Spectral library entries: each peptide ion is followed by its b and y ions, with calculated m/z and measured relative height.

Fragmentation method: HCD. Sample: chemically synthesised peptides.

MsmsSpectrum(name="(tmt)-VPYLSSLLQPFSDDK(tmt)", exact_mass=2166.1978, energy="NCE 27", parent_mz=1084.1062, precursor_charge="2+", productMz=[329.239,376.276,426.291,491.303,589.355,606.330,693.362,702.439,789.471,840.430,876.503,919.991,937.483,989.587,1065.541,1102.671,1178.625,1230.729,1291.710,1378.742,1465.774,1676.910,1838.974], height=[100,38,1,24,5,3,5,10,5,1,4,14,46,7,10,9,6,12,2,2,4,1,5], assignment=["b1","y1","b2","y2","b3","y3","y4","b4","b5","y5","b6","y14++","y6","b7","y7","b8","y8","b9","y9","y10","y11","b13","y14"])

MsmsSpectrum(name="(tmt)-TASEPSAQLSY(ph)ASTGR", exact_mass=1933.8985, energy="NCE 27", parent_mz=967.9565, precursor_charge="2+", productMz=[175.119,232.140,331.218,333.188,402.255,420.220,489.287,491.257,618.330,734.287,821.319,873.452,934.403,1001.510,1114.594,1133.499,1220.531,1317.583,1446.626,1515.693,1533.658,1604.695], height=[13,9,21,6,26,11,21,10,100,4,11,12,9,14,10,7,3,52,5,6,6,9], assignment=["y1","y2","b1","y3","b2","y4","b3","y5","b4","y6","y7","b7","y8","b8","b9","y10","y11","y12","y13","b12","y14","y15"])

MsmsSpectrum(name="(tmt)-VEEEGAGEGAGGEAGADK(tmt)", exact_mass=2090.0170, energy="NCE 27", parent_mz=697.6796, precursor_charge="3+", productMz=[310.184,329.239,345.703,376.276,410.224,438.735,467.246,491.303,502.764,531.275,562.340,587.324,595.796,619.361,624.307,690.398,716.366,773.388,819.441,844.425,876.462,901.446,933.484,1030.489,1061.542,1087.510,1158.548,1215.569,1272.591,1401.633], height=[2,2,7,21,2,3,7,41,3,7,25,3,2,100,2,57,8,8,8,36,10,13,20,25,5,10,20,7,2,2], assignment=["y4++","b1","y5++","y1","y6++","y7++","y8++","y2","y9++","y10++","y3","b3","y11++","y4","y12++","y5","b4","b5","y6","b6","y7","b7","y8","b8","y10","b9","b10","b11","b12","b13"])

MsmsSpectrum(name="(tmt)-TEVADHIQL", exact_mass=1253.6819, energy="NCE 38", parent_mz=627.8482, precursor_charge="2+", productMz=[132.102,260.160,331.218,441.730,460.260,498.272,559.329,562.301,630.366,745.393,882.452,995.536], height=[2,4,3,49,9,4,9,3,9,100,15,1], assignment=["y1","y2","b1","b6++","b2","b7++","b3","b8++","b4","b5","b6","b7"])

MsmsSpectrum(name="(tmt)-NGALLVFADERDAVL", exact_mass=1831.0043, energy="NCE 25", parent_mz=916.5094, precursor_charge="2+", productMz=[344.213,401.235,472.272,573.336,585.356,698.440,702.378,708.396,765.909,797.508,801.428,850.962,888.442,944.577,1035.510,1130.641,1134.579,1247.663,1360.747], height=[8,4,11,10,15,16,100,7,45,29,19,86,18,13,19,66,13,10,8], assignment=["b1","b2","b3","y5","b4","b5","y6","b11++","b12++","b6","b13++","b14++","y8","b7","y9","b9","y10","y11","y12"])

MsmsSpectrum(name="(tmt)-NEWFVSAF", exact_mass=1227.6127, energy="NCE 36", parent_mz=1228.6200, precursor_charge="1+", productMz=[344.213,473.256,659.335,806.403,905.472,992.504,1063.541], height=[31,100,78,57,16,7,2], assignment=["b1","b2","b3","b4","b5","b6","b7"])

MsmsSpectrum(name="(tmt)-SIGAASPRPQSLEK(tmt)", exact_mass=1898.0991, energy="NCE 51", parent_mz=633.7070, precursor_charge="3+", productMz=[317.202,376.276,430.286,485.288,487.308,505.318,558.345,597.843,618.402,629.382,641.359,705.434,716.414,813.467,833.493,930.546], height=[98,42,29,2,93,24,100,1,11,55,1,19,27,2,5,9], assignment=["b1","y1","b2","b8++","b3","y2","b4","b10++","y3","b5","b11++","y4","b6","b7","y5","y6"])

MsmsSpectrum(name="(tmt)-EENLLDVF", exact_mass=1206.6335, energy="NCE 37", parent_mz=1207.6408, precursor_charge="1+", productMz=[359.213,488.255,602.298,715.382,828.466,943.493,1042.562], height=[24,36,93,47,19,100,6], assignment=["b1","b2","b3","b4","b5","b6","b7"])

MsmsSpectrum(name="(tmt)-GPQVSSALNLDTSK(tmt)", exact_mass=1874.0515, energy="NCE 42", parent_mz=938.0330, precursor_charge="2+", productMz=[287.192,376.276,384.244,463.308,512.303,564.355,611.371,679.382,698.403,785.435,792.466,856.473,906.509,969.557,1019.593,1083.600,1090.631,1177.663,1196.684,1264.695], height=[70,51,12,36,100,71,40,18,25,28,11,25,11,11,6,13,3,4,2,5], assignment=["b1","y1","b2","y2","b3","y3","b4","y4","b5","b6","y5","b7","y6","b8","y7","b9","y8","y9","b10","y10"])

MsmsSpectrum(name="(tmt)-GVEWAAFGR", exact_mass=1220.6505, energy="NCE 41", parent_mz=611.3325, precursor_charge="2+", productMz=[175.119,232.140,287.192,379.209,386.260,450.246,515.303,521.283,701.382,707.362,772.419,836.405,843.456,935.473,990.525], height=[62,17,44,15,34,17,100,23,84,56,96,24,62,10,8], assignment=["y1","y2","b1","y3","b2","y4","b3","y5","b4","y6","b5","y7","b6","y8","b7"])

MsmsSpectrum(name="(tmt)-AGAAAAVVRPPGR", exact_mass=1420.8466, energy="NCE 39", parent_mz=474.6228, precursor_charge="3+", productMz=[175.119,213.627,232.140,291.677,301.207,329.193,341.211,358.229,390.746,426.246,429.266,461.783,497.301,498.811,500.303,532.820,547.338,561.331,571.340,582.347,624.375,642.377,681.415,741.446,780.484,840.514,851.521,922.558,993.595,1064.632,1121.654], height=[40,8,3,3,9,12,4,6,4,100,28,6,7,21,58,5,2,28,73,4,19,76,5,20,3,4,4,3,2,1,1], assignment=["y1","y4++","y2","y5++","b1","y3","y6++","b2","y7++","y4","b3","y9++","y10++","b9++","b4","y11++","b10++","y12++","b5","y5","b12++","b6","y6","b7","y7","b8","y8","y9","y10","y11","y12"])

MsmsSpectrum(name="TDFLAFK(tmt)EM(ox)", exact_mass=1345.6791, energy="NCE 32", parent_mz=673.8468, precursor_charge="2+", productMz=[166.053,217.082,295.096,364.150,400.215,435.733,477.234,492.275,548.271,565.810,652.354,799.422,870.459,983.543,1052.598,1130.612,1181.640], height=[12,37,5,78,5,5,12,4,8,1,42,82,100,22,11,6,4], assignment=["y1","b2","y2","b3","y4++","y5++","b4","y6++","b5","y7++","y3","y4","y5","y6","b7","y7","b8"])

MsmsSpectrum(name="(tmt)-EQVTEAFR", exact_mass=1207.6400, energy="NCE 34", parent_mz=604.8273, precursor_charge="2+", productMz=[175.119,312.161,322.187,359.213,393.224,487.271,522.267,586.340,623.315,687.387,722.383,816.430,850.442,887.467,1034.536], height=[100,1,6,39,58,32,6,34,16,21,12,58,24,49,18], assignment=["y1","y5++","y2","b1","y3","b2","y4","b3","y5","b4","y6","b5","y7","b6","b7"])

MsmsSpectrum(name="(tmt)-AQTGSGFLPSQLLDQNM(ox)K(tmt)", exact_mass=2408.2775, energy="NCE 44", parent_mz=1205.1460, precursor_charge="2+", productMz=[301.207,376.276,429.266,523.311,530.314,587.335,674.367,731.389,765.413,878.457,880.440,991.541,1088.594,1175.626,1303.684,1416.768,1644.879], height=[73,39,68,2,26,26,38,90,3,100,1,49,2,4,5,2,2], assignment=["b1","y1","b2","y2","b3","b4","b5","b6","y4","b7","y5","b8","b9","b10","b11","b12","b14"])